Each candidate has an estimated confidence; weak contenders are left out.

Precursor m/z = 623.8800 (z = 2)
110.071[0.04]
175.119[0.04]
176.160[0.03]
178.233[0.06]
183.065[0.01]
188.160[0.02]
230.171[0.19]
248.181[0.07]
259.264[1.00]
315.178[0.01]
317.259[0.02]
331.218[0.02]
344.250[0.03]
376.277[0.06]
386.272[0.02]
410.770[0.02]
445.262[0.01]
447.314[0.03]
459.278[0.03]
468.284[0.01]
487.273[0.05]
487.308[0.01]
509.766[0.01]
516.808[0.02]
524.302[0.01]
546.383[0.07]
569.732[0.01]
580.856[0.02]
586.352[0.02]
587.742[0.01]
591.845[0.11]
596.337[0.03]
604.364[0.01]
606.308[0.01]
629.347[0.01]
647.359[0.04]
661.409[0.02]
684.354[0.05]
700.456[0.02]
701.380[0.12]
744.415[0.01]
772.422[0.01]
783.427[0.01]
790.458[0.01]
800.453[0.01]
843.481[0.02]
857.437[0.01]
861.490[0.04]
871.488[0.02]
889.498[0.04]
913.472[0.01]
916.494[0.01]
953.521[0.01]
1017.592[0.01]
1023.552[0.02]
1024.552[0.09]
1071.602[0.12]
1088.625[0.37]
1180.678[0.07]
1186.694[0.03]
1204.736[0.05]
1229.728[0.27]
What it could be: {"[TMT6plex]-RAEDVAK[TMT6plex]": "90%"}
Theoretical neutral mass: 1245.7447 Da; Error: +0.6 ppm; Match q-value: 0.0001; Protein: Small ribosomal subunit protein uS5 (rpsE, P21467); Taxon: Bacillus subtilis; Measured neutral mass: 1245.745 Da
Annotated peaks:
tag ion	230.17
y1	376.28
b1	386.27
y2	447.31
y3	546.38
b3	586.35
y4	661.41
b4-17	684.35
b4	701.38
b5-17	783.43
y5	790.46
b5	800.45
y6-18	843.48
y6	861.49
b6	871.49

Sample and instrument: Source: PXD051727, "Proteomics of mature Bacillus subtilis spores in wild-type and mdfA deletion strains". Biological source: Bacillus subtilis PY79. Sample conditions: strain: PY79; material: mature spores; extract: high pH reversed-phase peptide fraction; fraction: 3. The peptides result from digestion with trypsin. Which instrument? Orbitrap Fusion.